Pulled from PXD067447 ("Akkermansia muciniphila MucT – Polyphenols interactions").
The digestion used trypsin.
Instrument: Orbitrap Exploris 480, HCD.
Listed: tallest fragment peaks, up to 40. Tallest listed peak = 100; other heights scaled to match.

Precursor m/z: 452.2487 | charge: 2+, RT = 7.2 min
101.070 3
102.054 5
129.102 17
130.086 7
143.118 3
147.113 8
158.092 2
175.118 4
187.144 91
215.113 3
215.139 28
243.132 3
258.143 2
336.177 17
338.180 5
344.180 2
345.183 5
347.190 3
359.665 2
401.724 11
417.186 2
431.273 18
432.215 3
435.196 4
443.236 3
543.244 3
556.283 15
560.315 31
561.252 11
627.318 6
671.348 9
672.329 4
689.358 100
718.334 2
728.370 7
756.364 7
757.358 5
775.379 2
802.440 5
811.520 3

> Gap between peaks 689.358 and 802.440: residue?
The distance between the peaks is 113.082, which fits the residue mass of leucine or isoleucine (L/I), 113.084.

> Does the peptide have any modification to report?
The answer is no.

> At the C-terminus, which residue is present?
K, that is, lysine.

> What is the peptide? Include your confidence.
TLEEGARK, probability 0.99

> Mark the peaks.
102.054 [immonium E], 129.102 [y1-H2O+], 130.086 [y1-NH3+], 147.113 [y1+], 187.144 [a2+], 215.139 [b2+], 243.132 [int. LE], 336.177 [y6-H2O++], 344.180 [b3+], 345.183 [y6++], 401.724 [y7++], 431.273 [y4+], 560.315 [y5+], 671.348 [y6-H2O+], 672.329 [y6-NH3+], 689.358 [y6+], 802.440 [y7+]

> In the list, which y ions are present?
y1, y4, y5, y6 and y7.

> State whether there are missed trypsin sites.
Missed cleavages: 1; C-terminal to R7.